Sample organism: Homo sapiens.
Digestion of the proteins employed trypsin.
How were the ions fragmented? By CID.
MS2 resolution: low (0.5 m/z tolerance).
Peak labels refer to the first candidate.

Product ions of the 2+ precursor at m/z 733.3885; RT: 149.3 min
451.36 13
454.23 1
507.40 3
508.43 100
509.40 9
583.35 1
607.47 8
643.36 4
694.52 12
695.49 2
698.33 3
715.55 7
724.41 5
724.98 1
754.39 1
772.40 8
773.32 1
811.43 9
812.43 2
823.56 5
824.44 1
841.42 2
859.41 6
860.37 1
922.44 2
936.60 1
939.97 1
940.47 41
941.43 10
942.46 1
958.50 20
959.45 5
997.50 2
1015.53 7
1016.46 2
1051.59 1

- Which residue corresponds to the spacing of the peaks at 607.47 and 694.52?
  The gap comes to 87.05. The residue that fits is serine (S), residue mass 87.03.

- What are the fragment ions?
  451.36 y1 +K(tmtpro), 508.43 y2 +G, 607.47 y3 +V, 694.52 y4 +S, 823.56 y5 +E, 643.36 b6, 772.40 b7 +E, 859.41 b8 +S, 958.50 b9 +V, 1015.53 b10 +G, 754.39 b7-H2O, 841.42 b8-H2O, 940.47 b9-H2O, 997.50 b10-H2O, 724.41 precursor-H2O++, 509.40 y2 isotope, 695.49 y4 isotope, 773.32 b7 isotope, 824.44 y5 isotope, 860.37 b8 isotope, 941.43 b9-H2O isotope, 959.45 b9 isotope, 1016.46 b10 isotope

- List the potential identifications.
  1. DAVEDLESVGK(tmtpro): 0.99